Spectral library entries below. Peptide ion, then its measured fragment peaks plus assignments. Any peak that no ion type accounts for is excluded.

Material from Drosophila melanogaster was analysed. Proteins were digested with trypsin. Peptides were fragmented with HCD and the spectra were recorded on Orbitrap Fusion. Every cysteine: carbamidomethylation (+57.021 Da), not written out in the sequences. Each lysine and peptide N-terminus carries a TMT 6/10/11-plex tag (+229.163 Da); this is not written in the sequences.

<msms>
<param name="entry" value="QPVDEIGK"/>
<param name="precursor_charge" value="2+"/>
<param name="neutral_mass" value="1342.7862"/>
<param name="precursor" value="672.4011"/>
<x>169.133 197.128 230.169 312.154 330.233 358.228 376.274 433.296 441.199 493.790 526.355 546.380 554.281 554.349 663.890 669.375 675.423 790.448 798.419 889.516 911.499 968.531 986.572</x>
<rel>9 4 100 8 53 64 16 27 15 4 3 18 5 6 7 22 27 16 14 4 5 4 73</rel>
<assignment>"internal PV-CO" "internal PV" "cleaved tag" "internal PVD" "a1" "b1" "y1" "y2" "internal PVDE" "y7^2+" "a3" "y3" "internal PVDEI" "b3" "precursor-NH3^2+" "b4" "y4" "y5" "b5" "y6" "b6" "b7" "y7"</assignment>
</msms>
Posterior probability: 99%